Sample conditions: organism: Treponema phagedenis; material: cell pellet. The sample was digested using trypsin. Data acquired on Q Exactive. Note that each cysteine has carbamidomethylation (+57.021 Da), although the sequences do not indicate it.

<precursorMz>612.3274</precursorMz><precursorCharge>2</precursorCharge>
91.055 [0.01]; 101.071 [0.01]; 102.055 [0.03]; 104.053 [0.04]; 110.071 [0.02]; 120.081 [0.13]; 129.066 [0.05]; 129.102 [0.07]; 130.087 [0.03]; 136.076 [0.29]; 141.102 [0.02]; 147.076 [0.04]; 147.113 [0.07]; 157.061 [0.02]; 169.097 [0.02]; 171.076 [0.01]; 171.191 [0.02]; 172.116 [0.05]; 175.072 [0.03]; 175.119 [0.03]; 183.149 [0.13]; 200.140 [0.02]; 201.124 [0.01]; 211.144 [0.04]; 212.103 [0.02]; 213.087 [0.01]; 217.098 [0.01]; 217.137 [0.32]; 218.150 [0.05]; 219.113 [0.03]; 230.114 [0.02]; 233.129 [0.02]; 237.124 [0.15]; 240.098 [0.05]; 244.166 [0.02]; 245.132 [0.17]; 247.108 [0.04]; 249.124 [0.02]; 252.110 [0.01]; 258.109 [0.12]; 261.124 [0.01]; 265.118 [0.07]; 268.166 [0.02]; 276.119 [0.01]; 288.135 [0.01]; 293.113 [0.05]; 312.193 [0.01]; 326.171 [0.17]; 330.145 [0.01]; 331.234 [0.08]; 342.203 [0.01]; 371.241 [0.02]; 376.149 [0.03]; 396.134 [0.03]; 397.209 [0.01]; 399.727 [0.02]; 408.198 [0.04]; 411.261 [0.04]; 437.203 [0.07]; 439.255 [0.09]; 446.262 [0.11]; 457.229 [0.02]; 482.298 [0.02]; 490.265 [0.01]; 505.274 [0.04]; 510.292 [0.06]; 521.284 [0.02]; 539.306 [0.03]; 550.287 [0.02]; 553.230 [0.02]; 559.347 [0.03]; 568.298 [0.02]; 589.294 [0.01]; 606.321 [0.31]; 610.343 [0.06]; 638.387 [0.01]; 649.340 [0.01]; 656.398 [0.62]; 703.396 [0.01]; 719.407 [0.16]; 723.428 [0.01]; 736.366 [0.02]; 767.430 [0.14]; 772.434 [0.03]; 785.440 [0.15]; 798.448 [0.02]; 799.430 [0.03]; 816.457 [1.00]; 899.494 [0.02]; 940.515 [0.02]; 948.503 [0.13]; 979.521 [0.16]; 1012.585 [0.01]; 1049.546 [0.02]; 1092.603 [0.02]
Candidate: MLYPITTQTR
ID confidence: confident
Lower-ranked matches: none close
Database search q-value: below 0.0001
Neutral mass: 1222.640 Da
Order taken from the database: T7-T9
What each peak is: 175.119 (y1 +R) | 505.274 (y4 +TQT) | 606.321 (y5 +T) | 719.407 (y6 +I) | 816.457 (y7 +P) | 979.521 (y8 +Y) | 490.265 (y8(2+)) | 1092.603 (y9 +L) | 245.132 (b2 +ML) | 408.198 (b3 +Y) | 1049.546 (b9) | 589.294 (y5-NH3) | 798.448 (y7-H2O) | 799.430 (y7-NH3) | 399.727 (y7-H2O(2+)) | 217.137 (a2) | 183.149 (int(PI-CO)) | 211.144 (int(PI)) | 212.103 (int(TQ-H2O)) | 230.114 (int(TQ)) | 233.129 (int(YP-CO)) | 261.124 (int(YP)) | 312.193 (int(PIT)) | 101.071 (Imm-Q) | 104.053 (Imm-M) | 136.076 (Imm-Y)
Looks chimeric with: SSTYEPIDLAK, charge 2, m/z 612.31; its peaks: 147.113 (y1) | 175.072 (b2) | 218.150 (y2) | 276.119 (b3) | 331.234 (y3) | 446.262 (y4) | 559.347 (y5) | 656.398 (y6) | 785.440 (y7) | 948.503 (y8)